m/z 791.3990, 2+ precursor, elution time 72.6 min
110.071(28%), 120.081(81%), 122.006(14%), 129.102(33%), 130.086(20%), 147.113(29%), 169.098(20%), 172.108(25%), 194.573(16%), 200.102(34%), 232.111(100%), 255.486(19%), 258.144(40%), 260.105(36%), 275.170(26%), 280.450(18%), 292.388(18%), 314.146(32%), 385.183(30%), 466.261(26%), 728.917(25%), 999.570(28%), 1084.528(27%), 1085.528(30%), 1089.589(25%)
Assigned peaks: {"y1 +K": 147.113, "y2 +Q": 275.170, "y9": 1084.528, "b2 +(+57.02)-AA": 200.102, "b3 +N": 314.146, "b4 +A": 385.183, "y1-H2O": 129.102, "y1-NH3": 130.086, "y2-NH3": 258.144, "a2": 172.108, "imm F": 120.081, "y9 M+1": 1085.528}
Top candidate: (+57.02)-AANAISPFYLSDQK, 35%

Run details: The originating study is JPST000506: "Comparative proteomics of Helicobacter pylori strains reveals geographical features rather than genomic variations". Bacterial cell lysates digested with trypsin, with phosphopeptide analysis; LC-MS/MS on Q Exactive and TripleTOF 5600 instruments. Sample conditions: organism: Helicobacter pylori. Enzyme used for proteolysis: trypsin.